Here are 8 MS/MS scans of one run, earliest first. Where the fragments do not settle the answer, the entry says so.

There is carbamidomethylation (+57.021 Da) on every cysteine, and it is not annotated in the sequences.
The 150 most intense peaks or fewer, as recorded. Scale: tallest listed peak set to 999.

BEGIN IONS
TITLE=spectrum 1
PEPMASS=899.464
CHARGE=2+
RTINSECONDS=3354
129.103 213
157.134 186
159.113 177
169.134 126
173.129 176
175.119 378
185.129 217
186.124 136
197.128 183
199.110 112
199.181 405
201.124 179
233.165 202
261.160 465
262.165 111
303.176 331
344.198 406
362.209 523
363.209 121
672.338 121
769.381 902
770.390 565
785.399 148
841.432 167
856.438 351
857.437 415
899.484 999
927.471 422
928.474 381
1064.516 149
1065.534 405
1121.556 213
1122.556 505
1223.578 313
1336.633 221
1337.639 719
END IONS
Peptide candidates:
1) LFTVNTGHAATAYFGAR with an M+1 precursor (0.85)
2) LFTVN[Deamidated]TGHAATAYFGAR (0.10)
Either deamidation, or the instrument picked a heavier isotope.
Order not shown by the fragments: L1-F2, N5-T6, T11-F14, G15-A16
Labelled peaks for the leading candidate:
1337.64: y13+ M+1
362.21: b3+
1122.56: y11+ M+1
261.16: b2+
927.47: y9+
857.44: y8+ M+1
344.20: b3-H2O+
928.47: y9+ M+1
175.12: y1+
856.44: y8+
303.18: y3+
1336.63: y13+
1121.56: y11+
233.17: a2+
201.12: internal TV
173.13: internal TV-CO
1064.52: y10+
785.40: y7+
363.21: b3+ M+1
262.17: b2+ M+1

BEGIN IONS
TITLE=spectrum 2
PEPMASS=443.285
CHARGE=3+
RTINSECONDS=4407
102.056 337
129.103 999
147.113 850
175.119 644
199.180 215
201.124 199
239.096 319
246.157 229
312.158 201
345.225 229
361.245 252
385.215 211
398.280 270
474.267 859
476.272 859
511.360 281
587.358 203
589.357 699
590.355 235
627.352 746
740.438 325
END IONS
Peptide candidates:
1) KVLGLNLLDTIK with an M+1 precursor (0.99)
Order not shown by the fragments: K1-G4, N6-L7, T10-I11
Labelled peaks:
129.10: y1-H2O+
476.27: y4+
147.11: y1+
589.36: y5+
511.36: b5+
398.28: b4+
361.25: y3+

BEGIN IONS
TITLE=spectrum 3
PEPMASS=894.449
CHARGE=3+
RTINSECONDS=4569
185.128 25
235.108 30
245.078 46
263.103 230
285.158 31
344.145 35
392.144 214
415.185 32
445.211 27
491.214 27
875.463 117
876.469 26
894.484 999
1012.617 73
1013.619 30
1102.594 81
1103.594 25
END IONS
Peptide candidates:
1) FDEVATGDDPYRVINIGTGEGVTVR with an M+1 precursor (0.60)
Labelled peaks:
263.10: b2+
392.14: b3+
875.46: y9+
1102.59: y11+
245.08: internal DE
344.15: internal DEV
415.19: internal DEVA
285.16: internal NIG
235.11: a2+
491.21: b4+
876.47: y9+ M+1
1103.59: y11+ M+1

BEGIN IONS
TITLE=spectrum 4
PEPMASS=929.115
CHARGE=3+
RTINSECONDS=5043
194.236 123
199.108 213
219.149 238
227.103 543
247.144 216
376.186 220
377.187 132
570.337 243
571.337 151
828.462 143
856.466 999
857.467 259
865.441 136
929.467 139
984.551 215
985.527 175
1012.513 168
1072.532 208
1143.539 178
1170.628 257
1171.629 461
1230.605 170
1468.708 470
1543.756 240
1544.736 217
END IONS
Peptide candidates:
1) LVDPESGEDVTVPESGTSEPGELWVR with an M+1 precursor (0.60)
Labelled peaks:
856.47: y7+
857.47: y7+ M+1
1543.76: y14+
1072.53: y9+
985.53: y8+
1230.61: y11+

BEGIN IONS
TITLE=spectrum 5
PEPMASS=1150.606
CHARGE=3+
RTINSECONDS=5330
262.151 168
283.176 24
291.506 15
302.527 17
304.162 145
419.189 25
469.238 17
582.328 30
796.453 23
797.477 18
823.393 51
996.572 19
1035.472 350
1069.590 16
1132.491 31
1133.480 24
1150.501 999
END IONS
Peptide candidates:
1) GPKGELTLTVASPIEVAVEENQVLVSRPDDER with an M+2 precursor (0.55)
Labelled peaks:
304.16: y2+
582.33: b6+
419.19: y3+
283.18: b3+
796.45: b8+
996.57: b10+
469.24: b5+

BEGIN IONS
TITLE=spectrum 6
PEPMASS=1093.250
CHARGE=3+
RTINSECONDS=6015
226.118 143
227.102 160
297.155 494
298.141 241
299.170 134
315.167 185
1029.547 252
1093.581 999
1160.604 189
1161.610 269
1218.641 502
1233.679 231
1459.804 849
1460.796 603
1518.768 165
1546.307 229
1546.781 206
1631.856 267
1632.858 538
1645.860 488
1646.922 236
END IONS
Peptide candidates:
1) AAAANVDRFLMGTTVLPEPVRPSDVAIGLQPA with an M+1 precursor (0.40)
2) AAAANVDRFLMGTTVLPEPVRPSDVALGLQPA with an M+1 precursor (0.20)
These differ only by I and L, which have the same mass.
Labelled peaks for the leading candidate:
1632.86: b16+ M+1
297.16: y3-H2O+
1645.86: y16+
1161.61: b11+ M+1
1631.86: b16+
1029.55: b10+
298.14: y3-NH3+
1160.60: b11+
315.17: y3+
1518.77: b15+
299.17: internal GLQ

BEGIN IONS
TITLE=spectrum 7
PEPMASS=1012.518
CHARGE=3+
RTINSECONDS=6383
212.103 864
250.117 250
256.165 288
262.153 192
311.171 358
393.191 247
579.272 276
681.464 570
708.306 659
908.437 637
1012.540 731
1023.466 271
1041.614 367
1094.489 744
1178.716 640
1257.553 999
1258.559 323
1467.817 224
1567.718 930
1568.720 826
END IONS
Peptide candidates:
1) KVIINLPATVEMASPNVYADSIEWMSR with an M+1 precursor (0.90)
Protein: 2-isopropylmalate synthase (leuA, A0AAJ5VDW3) | Position in protein: 214-240 | Order not shown by the fragments: K1-L6, P7-E11, M12-S14, P15-V17, S21-I22, S26-R27
Labelled peaks:
1257.55: y10+
1567.72: y13+
212.10: internal PN
1568.72: y13+ M+1
1094.49: y9+
708.31: y5+
1178.72: b11+
908.44: y7+
681.46: b6+
311.17: internal PNV
1258.56: y10+ M+1
579.27: y4+
1023.47: y8+
393.19: y3+
1467.82: b14+
262.15: y2+

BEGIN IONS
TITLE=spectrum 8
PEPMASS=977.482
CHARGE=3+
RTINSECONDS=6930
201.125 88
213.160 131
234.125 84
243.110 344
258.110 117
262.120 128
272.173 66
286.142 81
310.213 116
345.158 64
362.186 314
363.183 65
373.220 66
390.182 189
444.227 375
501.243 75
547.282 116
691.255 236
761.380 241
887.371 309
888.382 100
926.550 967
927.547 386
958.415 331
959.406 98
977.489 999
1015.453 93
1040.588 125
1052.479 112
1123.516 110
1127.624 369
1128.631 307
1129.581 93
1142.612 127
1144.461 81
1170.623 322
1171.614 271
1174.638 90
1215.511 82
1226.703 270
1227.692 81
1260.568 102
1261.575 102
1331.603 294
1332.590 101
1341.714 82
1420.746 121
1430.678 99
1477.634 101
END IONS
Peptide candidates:
1) HGSM[Oxidation]FDPVAGEAFDLIVSNPPFVITPR with an M+1 precursor (0.90)
Protein: Methyltransferase (NMQ05_18165, A0ACD4B687) | Position in protein: 220-246 | Order not shown by the fragments: H1-D6, P7-V8, F13-D14, P20-I24, P26-R27
Labelled peaks:
926.55: y8+
927.55: y8+ M+1
1127.62: y10+
958.42: b9+
887.37: b8+
1128.63: y10+ M+1
1226.70: y11+
691.26: b6+
213.16: internal IV
1040.59: y9+
258.11: internal AGE
1477.63: b14+
888.38: b8+ M+1
1015.45: b10+
1215.51: b12+
1144.46: b11+
272.17: y2+
373.22: y3+

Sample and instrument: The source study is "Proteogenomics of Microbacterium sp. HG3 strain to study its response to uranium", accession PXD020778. Taxon: Microbacterium sp. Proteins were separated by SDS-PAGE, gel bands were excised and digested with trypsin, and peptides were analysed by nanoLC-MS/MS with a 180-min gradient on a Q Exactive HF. Sample conditions: strain: HG3. Digested with trypsin. Mass spectrometer used: Q Exactive HF.